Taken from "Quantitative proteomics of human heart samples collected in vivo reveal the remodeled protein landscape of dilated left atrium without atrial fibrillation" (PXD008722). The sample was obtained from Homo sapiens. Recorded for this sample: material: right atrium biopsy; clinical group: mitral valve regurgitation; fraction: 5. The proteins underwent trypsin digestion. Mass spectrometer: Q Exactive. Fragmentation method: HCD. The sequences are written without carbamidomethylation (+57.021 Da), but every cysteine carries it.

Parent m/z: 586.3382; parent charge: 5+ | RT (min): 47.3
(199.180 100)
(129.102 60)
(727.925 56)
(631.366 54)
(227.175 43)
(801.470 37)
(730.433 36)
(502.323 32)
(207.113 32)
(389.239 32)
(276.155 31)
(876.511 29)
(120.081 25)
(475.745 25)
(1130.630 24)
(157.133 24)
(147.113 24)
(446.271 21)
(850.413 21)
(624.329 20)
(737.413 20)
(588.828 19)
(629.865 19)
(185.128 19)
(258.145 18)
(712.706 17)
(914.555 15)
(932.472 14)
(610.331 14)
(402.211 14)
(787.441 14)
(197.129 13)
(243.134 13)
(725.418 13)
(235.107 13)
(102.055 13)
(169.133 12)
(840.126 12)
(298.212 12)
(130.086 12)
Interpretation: LLALSHEHKFPTVPVKSELAVEILEK (prob. 0.99)
PTMs: none
Chemical formula: C136H223N33O38
Theoretical neutral mass: 2926.6532 Da
Matched intensity: 77%
Source protein: Myomesin-1 (MYOM1, P52179)
Position in protein: 1232-1257
Residues whose order the peaks leave open: L4-F10, P11-V13, P14-V15, S17-E18
Labelled peaks: 199.180 is a2, 129.102 is y1-H2O, 727.925 is y13 2+, 631.366 is y5, 227.175 is b2, 801.470 is y7, 730.433 is y6, 502.323 is y4, 389.239 is y3, 276.155 is y2, 876.511 is y16 2+, 120.081 is imm F, 1130.630 is y10, 157.133 is int LA-CO, 147.113 is y1, 737.413 is b13 2+, 588.828 is b10 2+, 629.865 is y11 2+, 185.128 is int LA, 258.145 is y2-H2O, 914.555 is y8, 197.129 is int VP, 243.134 is int EL, 102.055 is imm E, 169.133 is int VP-CO, 298.212 is b3, 130.086 is y1-NH3